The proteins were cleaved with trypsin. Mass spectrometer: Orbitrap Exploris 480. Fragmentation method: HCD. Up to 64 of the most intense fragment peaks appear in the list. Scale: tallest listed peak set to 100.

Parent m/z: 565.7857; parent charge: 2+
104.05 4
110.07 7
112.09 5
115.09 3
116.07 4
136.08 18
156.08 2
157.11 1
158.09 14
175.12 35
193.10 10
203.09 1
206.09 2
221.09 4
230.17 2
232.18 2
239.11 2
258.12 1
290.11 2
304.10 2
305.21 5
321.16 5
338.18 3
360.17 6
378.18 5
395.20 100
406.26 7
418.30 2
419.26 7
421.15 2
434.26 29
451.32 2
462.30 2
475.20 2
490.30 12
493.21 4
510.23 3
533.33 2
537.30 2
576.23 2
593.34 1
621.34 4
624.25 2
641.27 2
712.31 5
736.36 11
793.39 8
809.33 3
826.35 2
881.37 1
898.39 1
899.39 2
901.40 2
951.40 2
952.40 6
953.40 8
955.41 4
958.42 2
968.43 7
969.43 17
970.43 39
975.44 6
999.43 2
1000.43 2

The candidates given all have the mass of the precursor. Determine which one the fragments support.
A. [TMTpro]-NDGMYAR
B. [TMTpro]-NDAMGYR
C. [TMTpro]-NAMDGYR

Answer: C
Count of matched b and y ions: 3 for A, 7 for B and 11 for C.

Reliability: very high
Assigned peaks: M immonium at 104.05, R-NH3 immonium at 112.09, Y immonium at 136.08, y1-H2O at 157.11, y1-NH3 at 158.09, y1 at 175.12, GY-CO internal at 193.10, AM internal at 203.09, GY internal at 221.09, MDG internal at 304.10, whole tag at 305.21, y2-NH3 at 321.16, y2 at 338.18, y3-NH3 at 378.18, y3 at 395.20, b1 at 419.26, a2 at 462.30, b2 at 490.30, y4-NH3 at 493.21, y4 at 510.23, a3 at 593.34, b3 at 621.34, y5-NH3 at 624.25, y5 at 641.27, y6 at 712.31, b4 at 736.36, b5 at 793.39